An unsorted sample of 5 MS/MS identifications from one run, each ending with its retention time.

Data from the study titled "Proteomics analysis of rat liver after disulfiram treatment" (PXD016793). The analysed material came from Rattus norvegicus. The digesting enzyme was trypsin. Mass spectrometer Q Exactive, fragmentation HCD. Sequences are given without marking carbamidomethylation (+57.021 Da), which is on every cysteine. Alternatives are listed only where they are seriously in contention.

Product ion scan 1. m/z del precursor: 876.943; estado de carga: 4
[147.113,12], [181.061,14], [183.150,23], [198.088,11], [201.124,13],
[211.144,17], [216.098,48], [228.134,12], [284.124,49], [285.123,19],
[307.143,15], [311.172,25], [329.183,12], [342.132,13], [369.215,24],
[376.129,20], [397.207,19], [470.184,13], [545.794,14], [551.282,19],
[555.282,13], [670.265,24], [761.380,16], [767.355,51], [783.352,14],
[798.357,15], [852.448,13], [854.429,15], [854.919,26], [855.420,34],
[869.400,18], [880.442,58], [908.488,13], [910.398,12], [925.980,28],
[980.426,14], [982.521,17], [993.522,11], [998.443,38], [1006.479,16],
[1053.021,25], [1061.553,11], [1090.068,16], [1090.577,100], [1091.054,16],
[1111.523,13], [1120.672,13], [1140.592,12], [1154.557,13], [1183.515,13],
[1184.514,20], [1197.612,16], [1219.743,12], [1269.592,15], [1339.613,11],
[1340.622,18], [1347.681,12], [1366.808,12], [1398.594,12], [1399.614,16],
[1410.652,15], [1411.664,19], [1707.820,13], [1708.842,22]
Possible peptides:
- LSQPEDQAEINTGSALFIDKEQPILSEFQEK: high
Identified fragments:
y1 147.11
int PI-CO 183.15
int SQ-H2O 198.09
b2 201.12
int PI 211.14
int SQ 216.10
int IN 228.13
b3-H2O 311.17
b3 329.18
int PED 342.13
y9^2 545.79
y4 551.28
b5 555.28
int PEDQAE 670.27
y6 767.36
b7 798.36
y14^2 852.45
b8 869.40
y7 880.44
y15^2 925.98
b9-H2O 980.43
y16^2 982.52
y8 993.52
b9 998.44
y18^2 1061.55
y19^2 1090.07
y9 1090.58
b10 1111.52
y20^2 1140.59
y21^2 1197.61
y11 1347.68
RT: 134.0 min

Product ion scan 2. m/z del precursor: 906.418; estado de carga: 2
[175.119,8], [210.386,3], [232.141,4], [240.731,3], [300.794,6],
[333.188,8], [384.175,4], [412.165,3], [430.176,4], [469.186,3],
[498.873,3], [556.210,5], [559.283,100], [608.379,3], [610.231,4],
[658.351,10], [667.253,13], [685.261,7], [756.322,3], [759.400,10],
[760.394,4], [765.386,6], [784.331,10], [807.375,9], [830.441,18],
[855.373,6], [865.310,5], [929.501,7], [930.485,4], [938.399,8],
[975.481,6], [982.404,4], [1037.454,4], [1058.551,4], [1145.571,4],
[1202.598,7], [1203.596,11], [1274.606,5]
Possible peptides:
- [-17.0265]-QSPGPCGSEVATVPETGR: high
Identified fragments:
y1 175.12
y2 232.14
y3 333.19
int PGPC 412.17
int PGPCG 469.19
y5 559.28
b6 610.23
y6 658.35
b7 667.25
y7 759.40
y16^2 807.38
y8 830.44
b9-H2O 865.31
y9 929.50
b10 982.40
y10 1058.55
y11 1145.57
y12 1202.60
RT: 78.3 min

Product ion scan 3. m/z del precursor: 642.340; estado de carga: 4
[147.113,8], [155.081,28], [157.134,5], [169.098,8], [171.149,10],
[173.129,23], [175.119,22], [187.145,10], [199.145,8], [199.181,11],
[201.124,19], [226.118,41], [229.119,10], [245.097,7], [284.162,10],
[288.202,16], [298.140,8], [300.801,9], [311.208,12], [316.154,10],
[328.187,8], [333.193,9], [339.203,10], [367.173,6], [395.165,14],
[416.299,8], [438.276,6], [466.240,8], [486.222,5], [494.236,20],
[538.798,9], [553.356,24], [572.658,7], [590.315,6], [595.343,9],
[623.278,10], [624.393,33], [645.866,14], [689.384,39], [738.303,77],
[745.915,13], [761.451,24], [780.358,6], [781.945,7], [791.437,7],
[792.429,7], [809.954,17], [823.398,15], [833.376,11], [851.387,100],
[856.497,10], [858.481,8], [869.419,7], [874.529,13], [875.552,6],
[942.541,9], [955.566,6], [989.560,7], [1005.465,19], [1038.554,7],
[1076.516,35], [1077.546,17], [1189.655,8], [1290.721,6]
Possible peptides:
- AADHVEDLPGALSTLSDLHAHKLR: high
Identified fragments:
int PG 155.08
int LS-CO 173.13
y1 175.12
int LS 201.12
int PGA 226.12
int VE 229.12
y2 288.20
int LPGA 339.20
a4 367.17
b4 395.17
y3 416.30
a5 466.24
b5 494.24
y9^2 538.80
y4 553.36
y16^3 572.66
y10^2 595.34
b6 623.28
y5 624.39
y11^2 645.87
y12^2 689.38
b7 738.30
y6 761.45
y15^2 809.95
a8 823.40
b8-H2O 833.38
b8 851.39
y16^2 858.48
y7 874.53
y8 989.56
b10 1005.47
y11 1290.72
RT: 101.0 min

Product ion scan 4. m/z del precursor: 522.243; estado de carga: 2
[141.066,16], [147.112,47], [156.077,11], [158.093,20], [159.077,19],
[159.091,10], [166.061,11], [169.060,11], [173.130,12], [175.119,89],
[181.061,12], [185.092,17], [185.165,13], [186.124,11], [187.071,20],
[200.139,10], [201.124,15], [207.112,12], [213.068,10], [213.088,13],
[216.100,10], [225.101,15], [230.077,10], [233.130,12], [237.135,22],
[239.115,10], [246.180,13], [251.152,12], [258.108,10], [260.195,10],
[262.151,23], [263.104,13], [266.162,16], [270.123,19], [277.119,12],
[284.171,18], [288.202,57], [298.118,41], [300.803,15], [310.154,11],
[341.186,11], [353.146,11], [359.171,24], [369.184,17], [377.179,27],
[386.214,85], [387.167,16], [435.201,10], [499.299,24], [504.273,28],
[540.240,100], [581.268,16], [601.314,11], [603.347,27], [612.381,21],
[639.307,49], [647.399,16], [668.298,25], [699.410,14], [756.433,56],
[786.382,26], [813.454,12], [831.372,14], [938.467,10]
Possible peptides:
- EGAFVYSDR: high
Identified fragments:
y1-NH3 158.09
a2 159.08
b2-H2O 169.06
y1 175.12
b2 187.07
b3 258.11
y3-H2O 359.17
y3 377.18
b4-H2O 387.17
y4 540.24
y5 639.31
y6 786.38
RT: 55.2 min

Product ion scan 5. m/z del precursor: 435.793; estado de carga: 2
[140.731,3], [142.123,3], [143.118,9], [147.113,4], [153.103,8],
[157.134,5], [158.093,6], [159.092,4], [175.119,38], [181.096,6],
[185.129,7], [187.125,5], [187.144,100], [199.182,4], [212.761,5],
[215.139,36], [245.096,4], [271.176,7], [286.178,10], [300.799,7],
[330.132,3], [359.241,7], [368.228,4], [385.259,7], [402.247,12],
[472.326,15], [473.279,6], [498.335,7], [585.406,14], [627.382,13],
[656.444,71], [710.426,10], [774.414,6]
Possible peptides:
- TLAILALR: high
Identified fragments:
int LA-CO 157.13
y1-NH3 158.09
y1 175.12
int LA 185.13
a2 187.14
b2 215.14
y2-NH3 271.18
b3 286.18
y3 359.24
y4 472.33
y5 585.41
y6 656.44
RT: 110.3 min